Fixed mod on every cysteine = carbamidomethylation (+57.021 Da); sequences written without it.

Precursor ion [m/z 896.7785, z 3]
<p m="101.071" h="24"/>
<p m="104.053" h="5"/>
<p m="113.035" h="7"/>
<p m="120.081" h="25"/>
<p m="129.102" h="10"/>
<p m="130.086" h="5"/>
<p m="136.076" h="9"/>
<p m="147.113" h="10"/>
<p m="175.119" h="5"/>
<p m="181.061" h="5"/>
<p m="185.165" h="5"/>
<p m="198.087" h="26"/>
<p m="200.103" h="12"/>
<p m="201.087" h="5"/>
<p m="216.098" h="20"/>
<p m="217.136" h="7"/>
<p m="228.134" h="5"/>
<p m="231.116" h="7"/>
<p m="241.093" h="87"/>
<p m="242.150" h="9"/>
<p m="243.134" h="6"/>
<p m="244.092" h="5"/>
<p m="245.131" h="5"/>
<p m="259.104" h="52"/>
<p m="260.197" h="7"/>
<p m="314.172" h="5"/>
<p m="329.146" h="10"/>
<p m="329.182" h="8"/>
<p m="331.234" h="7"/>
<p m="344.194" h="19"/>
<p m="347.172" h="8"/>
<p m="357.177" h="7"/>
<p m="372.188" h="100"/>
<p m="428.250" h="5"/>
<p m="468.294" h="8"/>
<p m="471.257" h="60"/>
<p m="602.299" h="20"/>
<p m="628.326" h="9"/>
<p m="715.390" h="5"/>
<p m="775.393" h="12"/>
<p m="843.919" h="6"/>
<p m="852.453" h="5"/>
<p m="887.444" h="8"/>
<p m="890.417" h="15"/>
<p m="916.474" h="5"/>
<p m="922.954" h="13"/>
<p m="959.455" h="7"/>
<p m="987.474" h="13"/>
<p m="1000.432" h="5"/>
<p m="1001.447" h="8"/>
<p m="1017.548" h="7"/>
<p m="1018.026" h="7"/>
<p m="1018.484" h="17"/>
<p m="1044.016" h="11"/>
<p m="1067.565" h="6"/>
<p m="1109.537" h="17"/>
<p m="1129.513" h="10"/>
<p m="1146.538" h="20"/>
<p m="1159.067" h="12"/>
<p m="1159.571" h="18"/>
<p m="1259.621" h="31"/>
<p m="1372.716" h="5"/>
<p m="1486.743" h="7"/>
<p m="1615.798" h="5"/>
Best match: [Carbamyl]-SQIVMLEASAENILQQDFCHAIK [0.99]
Matched intensity: 83% | Backbone bonds with an ion: 20 of 22 | Observed mass: 2687.314 Da | Residues whose order the peaks leave open: S1-Q2, A8-S9
Peak labels: 372.188 -> b3 | 241.093 -> b2-H2O | 471.257 -> b4 | 259.104 -> b2 | 1259.621 -> y10 | 120.081 -> imm F | 101.071 -> imm Q | 602.299 -> b5 | 1146.538 -> y9 | 216.098 -> int(EN-CO) | 344.194 -> a3 | 1159.571 -> y20²⁺+i | 1018.484 -> y8 | 1109.537 -> y19²⁺ | 890.417 -> y7 | 987.474 -> y17²⁺ | 922.954 -> y16²⁺ | 775.393 -> y6 | 1159.067 -> y20²⁺ | 1044.016 -> y18²⁺ | 129.102 -> y1-H2O | 147.113 -> y1 | 1129.513 -> y9-NH3 | 628.326 -> y5 | 242.150 -> int(QI) | 468.294 -> y4 | 1001.447 -> y8-NH3 | 217.136 -> int(ML-CO) | 331.234 -> y3 | 1486.743 -> y12 | 231.116 -> int(VM) | 357.177 -> int(ENI) | 260.197 -> y2 | 243.134 -> int(LE) | 843.919 -> y14²⁺ | 228.134 -> int(NI) | 1615.798 -> y13 | 1372.716 -> y11 | 130.086 -> y1-NH3 | 245.131 -> int(ML) | 104.053 -> imm M | 244.092 -> int(EN) | 314.172 -> int(LEA) | 201.087 -> int(EA)

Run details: Organism: Homo sapiens. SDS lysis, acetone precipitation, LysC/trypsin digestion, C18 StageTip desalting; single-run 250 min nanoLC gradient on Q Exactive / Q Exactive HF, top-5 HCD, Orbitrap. The sample: material: cell line; strain: KURAMOCHI. The protease used was trypsin. Fragmentation type: HCD.